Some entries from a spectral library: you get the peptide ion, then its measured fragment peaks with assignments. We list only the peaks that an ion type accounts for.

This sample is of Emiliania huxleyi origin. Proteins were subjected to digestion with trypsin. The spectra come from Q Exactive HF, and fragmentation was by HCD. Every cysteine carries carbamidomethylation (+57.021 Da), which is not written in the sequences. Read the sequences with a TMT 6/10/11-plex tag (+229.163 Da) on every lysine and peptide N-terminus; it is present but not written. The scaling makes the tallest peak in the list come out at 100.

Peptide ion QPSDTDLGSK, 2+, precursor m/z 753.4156
230.170[100] = tag ion
282.109[1] = internal-PSD-H2O
300.119[3] = internal-PSD
330.234[49] = a1
358.229[60] = b1
376.276[11] = y1
455.282[1] = b2
463.308[10] = y2
516.194[3] = internal-PSDTD
520.329[17] = y3
542.314[1] = b3
615.403[2] = y4-H2O
633.414[29] = y4
657.341[12] = b4
748.438[3] = y5
849.489[9] = y6
873.416[9] = b6
964.514[2] = y7
1051.545[2] = y8
1148.600[12] = y9
ID confidence: confident, 99%

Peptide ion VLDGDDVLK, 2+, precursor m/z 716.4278
230.170[100] = tag ion
288.083[2] = internal-DGD
301.244[20] = a1
329.239[24] = b1
376.276[27] = y1
414.328[1] = a2
442.323[7] = b2
489.360[9] = y2
557.350[19] = b3
588.429[11] = y3
614.372[2] = b4
703.456[4] = y4
729.398[4] = b5
844.425[10] = b6
875.503[6] = y6
943.493[3] = b7
990.532[2] = y7
1056.577[2] = b8
1103.613[2] = y8
ID confidence: confident, 99%

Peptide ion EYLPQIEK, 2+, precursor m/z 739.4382
136.076[5] = imm Y
226.119[10] = internal-PQ
230.170[100] = tag ion
331.218[14] = a1
339.203[4] = internal-LPQ
359.213[43] = b1
376.276[30] = y1
468.246[2] = internal-PQIE
487.308[2] = y2-H2O
494.282[14] = a2
505.319[10] = y2
522.276[37] = b2
607.366[10] = a3
618.403[7] = y3
635.361[17] = b3
843.514[17] = y5
860.471[2] = b5
956.597[2] = y6
ID confidence: confident, 99%

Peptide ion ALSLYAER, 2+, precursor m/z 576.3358
102.055[4] = imm E
112.087[5] = imm R-NH3
136.076[28] = imm Y
157.109[4] = y1-H2O
158.093[13] = y1-NH3
173.092[4] = internal-AE-CO
175.119[53] = y1
201.087[4] = internal-AE
201.124[4] = internal-LS
230.170[100] = tag ion
235.108[3] = internal-YA
273.212[16] = a1
287.135[3] = y2-NH3
301.208[26] = b1
386.297[5] = a2
414.292[12] = b2
473.329[5] = a3
483.313[8] = b3-H2O
501.324[23] = b3
521.236[3] = y4-NH3
586.414[4] = a4
596.397[8] = b4-H2O
614.408[24] = b4
777.471[9] = b5
848.508[3] = b6
ID confidence: confident, 99%

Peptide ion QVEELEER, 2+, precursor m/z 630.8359
102.055[4] = imm E
112.087[5] = imm R-NH3
157.108[4] = y1-H2O
158.093[18] = y1-NH3
175.119[65] = y1
201.124[2] = internal-VE-CO
215.139[3] = internal-EL-CO
229.119[3] = internal-VE
230.170[100] = tag ion
241.082[5] = internal-EE-H2O
243.134[4] = internal-EL
259.093[4] = internal-EE
286.151[3] = y2-H2O
287.135[7] = y2-NH3
304.162[46] = y2
330.234[13] = a1
358.161[3] = internal-VEE
358.229[32] = b1
429.302[5] = a2
457.297[14] = b2
546.288[8] = y4
558.344[4] = a3
586.340[19] = b3
675.331[4] = y5
687.388[5] = a4
715.383[22] = b4
828.466[8] = b5
903.442[5] = y7
957.509[8] = b6
ID confidence: confident, 99%

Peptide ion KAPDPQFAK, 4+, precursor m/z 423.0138
120.081[35] = imm F
230.170[80] = tag ion
294.218[8] = b1^2+
329.736[16] = b2^2+
376.276[39] = y1
435.776[100] = b4^2+
447.313[23] = y2
548.332[4] = b6^2+
594.382[10] = y3
ID confidence: confident, 99%